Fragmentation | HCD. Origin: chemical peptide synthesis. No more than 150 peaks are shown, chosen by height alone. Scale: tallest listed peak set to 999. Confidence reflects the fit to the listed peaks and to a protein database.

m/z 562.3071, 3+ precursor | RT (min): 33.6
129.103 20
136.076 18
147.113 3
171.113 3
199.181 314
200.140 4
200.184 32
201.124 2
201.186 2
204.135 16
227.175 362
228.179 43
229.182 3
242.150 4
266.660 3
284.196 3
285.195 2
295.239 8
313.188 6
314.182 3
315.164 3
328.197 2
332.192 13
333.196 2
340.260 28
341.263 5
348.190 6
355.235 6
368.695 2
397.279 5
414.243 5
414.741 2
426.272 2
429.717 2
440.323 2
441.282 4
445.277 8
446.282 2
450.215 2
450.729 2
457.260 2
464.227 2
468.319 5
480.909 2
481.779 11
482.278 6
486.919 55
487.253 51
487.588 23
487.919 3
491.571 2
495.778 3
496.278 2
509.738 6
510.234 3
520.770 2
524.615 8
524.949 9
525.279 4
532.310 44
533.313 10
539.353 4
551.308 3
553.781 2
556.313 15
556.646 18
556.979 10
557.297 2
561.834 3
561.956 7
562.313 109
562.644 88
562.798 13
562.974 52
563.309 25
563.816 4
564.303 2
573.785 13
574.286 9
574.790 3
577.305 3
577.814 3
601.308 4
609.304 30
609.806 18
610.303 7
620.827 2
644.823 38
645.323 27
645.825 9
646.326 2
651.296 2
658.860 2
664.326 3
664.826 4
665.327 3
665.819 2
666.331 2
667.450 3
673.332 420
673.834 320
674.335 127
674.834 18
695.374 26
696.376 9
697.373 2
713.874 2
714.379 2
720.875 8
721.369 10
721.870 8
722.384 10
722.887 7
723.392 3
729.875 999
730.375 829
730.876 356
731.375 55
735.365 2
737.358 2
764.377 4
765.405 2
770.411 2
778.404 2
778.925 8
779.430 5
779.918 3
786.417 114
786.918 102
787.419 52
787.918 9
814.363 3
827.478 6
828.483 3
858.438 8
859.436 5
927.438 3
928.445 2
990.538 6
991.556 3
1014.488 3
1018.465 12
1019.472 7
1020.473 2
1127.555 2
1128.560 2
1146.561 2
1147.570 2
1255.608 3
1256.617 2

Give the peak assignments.
y1 +K (147.113) | y2 +G (204.135) | y3 +Q (332.192) | y4 +I (445.277) | y5 +S (532.310) | y5^2 (266.660) | y6 +Y (695.374) | y6^2 (348.190) | y7 +Y (858.438) | y7^2 (429.717) | y8 +C[Carbamidomethyl] (1018.465) | y8^2 (509.738) | y9 +K (1146.561) | y9^2 (573.785) | y10^2 +A (609.304) | y11^2 +A (644.823) | y12^2 +G (673.332) | y13^2 +I (729.875) | y13^3 (486.919) | y14^2 +L (786.417) | y14^3 (524.615) | b2 +IL (227.175) | b3 +I (340.260) | b4 +G (397.279) | b5 +A (468.319) | b6 +A (539.353) | b7 +K (667.450) | b8 +C[Carbamidomethyl] (827.478) | b8^2 (414.243) | b9 +Y (990.538) | b9^2 (495.778) | b10^2 +Y (577.305) | b11^2 +S (620.827) | y1-18 (129.103) | y3-18 (314.182) | y3-17 (315.164) | y12-18^2 (664.326) | y12-17^2 (664.826) | y13-18^2 (720.875) | y13-17^2 (721.369) | a2 (199.181) | a5 (440.323) | precursor^3 (562.313) | int(IG) (171.113) | int(AK) (200.140) | int(SI) (201.124) | int(IQ) (242.150) | int(LIG) (284.196) | int(IGAA) (313.188) | int(GAAK) (328.197) | int(LIGA) (355.235) | imm. Y (136.076) | a2 iso1 (200.184) | a2 iso2 (201.186) | b2 iso1 (228.179) | b2 iso2 (229.182) | y3 iso1 (333.196) | b3 iso1 (341.263) | b8^2 iso1 (414.741) | y4 iso1 (446.282) | y13^3 iso1 (487.253) | y13^3 iso2 (487.588) | y13^3 iso3 (487.919) | b9^2 iso1 (496.278) | y8^2 iso1 (510.234) | y14^3 iso1 (524.949) | y14^3 iso2 (525.279) | y5 iso1 (533.313) | precursor^3 iso1 (562.644) | precursor^3 iso2 (562.974) | precursor^3 iso3 (563.309) | y9^2 iso1 (574.286) | y9^2 iso2 (574.790) | y10^2 iso1 (609.806) | y10^2 iso2 (610.303) | y11^2 iso1 (645.323) | y11^2 iso2 (645.825) | y11^2 iso3 (646.326) | y12-17^2 iso1 (665.327) | y12^2 iso1 (673.834) | y12^2 iso2 (674.335) | y12^2 iso3 (674.834) | y6 iso1 (696.376) | y6 iso2 (697.373) | y13-17^2 iso1 (721.870) | y13^2 iso1 (730.375) | y13^2 iso2 (730.876) | y13^2 iso3 (731.375) | y14^2 iso1 (786.918) | y14^2 iso2 (787.419) | y14^2 iso3 (787.918) | b8 iso1 (828.483) | y7 iso1 (859.436) | y8 iso1 (1019.472) | y8 iso2 (1020.473) | y9 iso1 (1147.570)

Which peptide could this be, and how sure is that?
ILIGAAKC[Carbamidomethyl]YYSIQGK 99%